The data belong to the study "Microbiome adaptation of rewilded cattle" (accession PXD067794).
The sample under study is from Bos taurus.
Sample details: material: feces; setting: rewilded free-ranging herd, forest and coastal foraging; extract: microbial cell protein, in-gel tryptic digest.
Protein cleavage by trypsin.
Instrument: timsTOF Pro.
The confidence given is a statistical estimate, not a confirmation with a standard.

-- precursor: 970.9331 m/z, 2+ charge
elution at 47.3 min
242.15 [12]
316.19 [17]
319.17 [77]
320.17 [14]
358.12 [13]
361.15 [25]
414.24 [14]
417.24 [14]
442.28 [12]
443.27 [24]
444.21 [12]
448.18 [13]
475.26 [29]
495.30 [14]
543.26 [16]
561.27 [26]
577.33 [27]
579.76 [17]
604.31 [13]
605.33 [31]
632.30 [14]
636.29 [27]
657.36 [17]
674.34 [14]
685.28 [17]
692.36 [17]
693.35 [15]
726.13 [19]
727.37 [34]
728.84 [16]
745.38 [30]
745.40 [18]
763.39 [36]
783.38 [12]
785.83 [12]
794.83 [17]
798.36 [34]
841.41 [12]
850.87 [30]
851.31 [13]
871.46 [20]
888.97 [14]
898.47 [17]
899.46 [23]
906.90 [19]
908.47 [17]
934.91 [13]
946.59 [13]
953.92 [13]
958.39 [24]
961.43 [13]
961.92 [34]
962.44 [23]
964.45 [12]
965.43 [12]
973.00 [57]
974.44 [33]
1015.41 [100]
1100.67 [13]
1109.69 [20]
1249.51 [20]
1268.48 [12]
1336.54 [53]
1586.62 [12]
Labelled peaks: b3 = 242.15, y3 = 319.17, y5 = 475.26, a6 = 577.33, b6 = 605.33, b7-H2O = 674.34, b7 = 692.36, b8-H2O = 745.38, b8 = 763.39, y7 = 798.36, y16^2 = 906.90, b9-H2O = 908.47, y8 = 958.39, parent-H2O^2 = 961.92, parent-NH3^2 = 962.44, y9 = 1015.41, y11 = 1249.51, y12 = 1336.54, y14 = 1586.62
Proposed peptide: GALLSYSAYGC[+57.0215]YC[+57.0215]GVSGR
Confidence in the match: 0.99
Other candidates: nothing close
Modified residues: carbamidomethylation on C11 and carbamidomethylation on C13; Calculated mass: 1939.8557 Da; Taxon: Bos taurus; Neutral mass: 1939.852 Da